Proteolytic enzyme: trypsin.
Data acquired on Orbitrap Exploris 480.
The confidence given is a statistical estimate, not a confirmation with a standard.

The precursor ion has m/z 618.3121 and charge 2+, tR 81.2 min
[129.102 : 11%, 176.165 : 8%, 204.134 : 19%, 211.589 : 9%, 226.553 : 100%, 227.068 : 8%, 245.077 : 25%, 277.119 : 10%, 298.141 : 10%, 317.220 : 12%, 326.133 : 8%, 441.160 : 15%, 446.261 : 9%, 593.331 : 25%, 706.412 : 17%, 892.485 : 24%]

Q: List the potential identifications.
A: EDVDAIFELGK
ID confidence: secure
Not ruled out: none close

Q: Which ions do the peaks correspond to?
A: 204.134 y2, 317.220 y3, 446.261 y4, 593.331 y5, 706.412 y6, 892.485 y8, 245.077 b2, 129.102 y1-H2O, 227.068 b2-H2O, 326.133 b3-H2O, 441.160 b4-H2O, 277.119 internal FE

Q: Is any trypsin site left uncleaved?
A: It has none.

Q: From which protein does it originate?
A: Trehalose synthase (ADP-glucose) (SAMN02745226_00050, A0A1M7RRU2), residues 19 to 29.